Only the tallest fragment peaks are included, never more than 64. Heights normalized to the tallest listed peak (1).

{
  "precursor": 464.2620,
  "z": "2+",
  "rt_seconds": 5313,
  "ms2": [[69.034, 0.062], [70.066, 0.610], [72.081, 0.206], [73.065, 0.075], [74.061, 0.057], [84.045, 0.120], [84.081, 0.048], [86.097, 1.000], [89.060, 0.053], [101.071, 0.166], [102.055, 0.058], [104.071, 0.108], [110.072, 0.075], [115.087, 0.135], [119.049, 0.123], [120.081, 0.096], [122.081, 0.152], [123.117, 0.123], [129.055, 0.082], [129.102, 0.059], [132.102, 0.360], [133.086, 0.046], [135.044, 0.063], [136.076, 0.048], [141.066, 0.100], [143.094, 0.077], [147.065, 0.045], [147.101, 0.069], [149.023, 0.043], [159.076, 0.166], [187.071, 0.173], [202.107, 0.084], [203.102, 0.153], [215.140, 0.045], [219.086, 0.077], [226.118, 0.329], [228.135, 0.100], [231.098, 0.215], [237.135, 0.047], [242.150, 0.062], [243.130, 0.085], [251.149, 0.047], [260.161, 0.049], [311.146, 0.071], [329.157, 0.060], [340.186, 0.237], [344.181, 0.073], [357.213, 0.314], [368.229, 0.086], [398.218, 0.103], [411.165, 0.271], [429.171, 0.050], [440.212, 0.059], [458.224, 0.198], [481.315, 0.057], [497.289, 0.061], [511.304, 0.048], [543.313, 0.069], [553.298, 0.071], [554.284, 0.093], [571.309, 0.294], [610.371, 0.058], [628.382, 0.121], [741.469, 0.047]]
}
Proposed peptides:
- TELNLPQL (0.99)
Error: +2.3 ppm
Backbone bonds with an ion: 6 of 7
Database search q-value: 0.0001
Protein: Prefoldin subunit 5 (PFDN5, Q99471)
Residues: 8-15
Residues the ladder does not order: T1-E2
Peaks accounted for:
86.097	Imm-L/I
70.066	Imm-P
132.102	y1
226.118	int. PQ
357.213	y3
571.309	b5
340.186	y3-NH3
231.098	b2
458.224	b4
101.071	Imm-Q
203.102	a2
84.045	Imm-E-H2O
228.135	int. LN
554.284	b5-NH3
243.130	y2-NH3
344.181	b3
553.298	b5-H2O
543.313	a5
242.150	y2-H2O
440.212	b4-H2O
102.055	Imm-E
74.061	a1
260.161	y2

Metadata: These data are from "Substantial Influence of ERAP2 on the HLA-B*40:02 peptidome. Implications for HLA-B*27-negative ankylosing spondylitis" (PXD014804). The sample comes from Homo sapiens. The sample: strain: HMy2.C1R transfected with HLA-B*40:02; material: B lymphoblastoid cells; extract: HLA class I-bound peptides (W6/32 immunoaffinity, acid elution). No digest: the peptides were measured without adding a protease. Instrument = Q Exactive; fragmentation = HCD.